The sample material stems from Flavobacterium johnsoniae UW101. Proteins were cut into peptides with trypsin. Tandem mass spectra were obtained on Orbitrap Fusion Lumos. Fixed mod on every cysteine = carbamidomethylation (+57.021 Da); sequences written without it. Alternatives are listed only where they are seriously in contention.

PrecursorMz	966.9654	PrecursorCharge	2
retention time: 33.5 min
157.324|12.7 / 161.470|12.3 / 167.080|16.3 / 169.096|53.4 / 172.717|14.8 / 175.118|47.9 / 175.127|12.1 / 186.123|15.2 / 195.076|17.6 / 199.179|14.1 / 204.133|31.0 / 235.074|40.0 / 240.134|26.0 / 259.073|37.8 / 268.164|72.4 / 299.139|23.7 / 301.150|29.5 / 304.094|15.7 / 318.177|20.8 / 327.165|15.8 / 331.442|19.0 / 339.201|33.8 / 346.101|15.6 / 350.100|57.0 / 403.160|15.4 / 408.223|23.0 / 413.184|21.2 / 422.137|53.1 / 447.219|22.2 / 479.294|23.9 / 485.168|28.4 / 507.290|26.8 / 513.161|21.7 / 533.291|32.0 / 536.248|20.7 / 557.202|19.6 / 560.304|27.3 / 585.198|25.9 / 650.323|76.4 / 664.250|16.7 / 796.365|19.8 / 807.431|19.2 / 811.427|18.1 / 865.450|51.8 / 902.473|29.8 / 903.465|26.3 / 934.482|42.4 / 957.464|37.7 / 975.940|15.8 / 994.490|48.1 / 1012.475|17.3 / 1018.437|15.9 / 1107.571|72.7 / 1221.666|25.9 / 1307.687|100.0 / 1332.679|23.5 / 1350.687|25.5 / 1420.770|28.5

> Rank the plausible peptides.
M(ox)SDYISLLESKPTNYR
Confidence in the match: secure

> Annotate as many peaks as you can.
175.118 → y1+
235.074 → b2+
350.100 → b3+
485.168 → a4+
513.161 → b4+
536.248 → y4-NH3+
650.323 → y5+
865.450 → y7+
994.490 → y8+
1107.571 → y9+
1307.687 → y11+
1420.770 → y12+

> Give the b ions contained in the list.
b2, b3 and b4.

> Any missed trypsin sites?
Missed sites: 0.

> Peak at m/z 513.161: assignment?
Ion: b4+. m/z: 513.161. Corresponds to the first 4 residues (MSDY), charge 1+.

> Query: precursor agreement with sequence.
Using the theoretical m/z of 966.9722, one obtains an error of -7.0 ppm.